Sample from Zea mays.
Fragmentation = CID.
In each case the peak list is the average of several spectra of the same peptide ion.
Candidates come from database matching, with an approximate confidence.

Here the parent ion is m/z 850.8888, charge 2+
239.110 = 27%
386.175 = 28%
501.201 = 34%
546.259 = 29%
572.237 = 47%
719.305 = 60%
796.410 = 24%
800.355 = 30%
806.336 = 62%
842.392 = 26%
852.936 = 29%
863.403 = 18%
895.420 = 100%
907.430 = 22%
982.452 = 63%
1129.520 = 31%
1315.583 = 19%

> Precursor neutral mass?
1699.763 Da, found by subtracting 1.00728 from the m/z and multiplying the difference by 2.

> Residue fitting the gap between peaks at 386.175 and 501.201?
The gap equals 115.026 and corresponds to aspartate (D), which has a residue mass of 115.027.

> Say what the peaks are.
239.110 [b2], 386.175 [b3], 501.201 [b4], 572.237 [b5], 719.305 [b6], 800.355 [y13^2+], 806.336 [b7], 895.420 [y7], 982.452 [y8], 1129.520 [y9], 1315.583 [y11]

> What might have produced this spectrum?
THFDAFSPPDFYTR (0.99)

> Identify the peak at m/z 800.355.
m/z 800.355: y13^2+, the last 13 residues (HFDAFSPPDFYTR), charge 2+.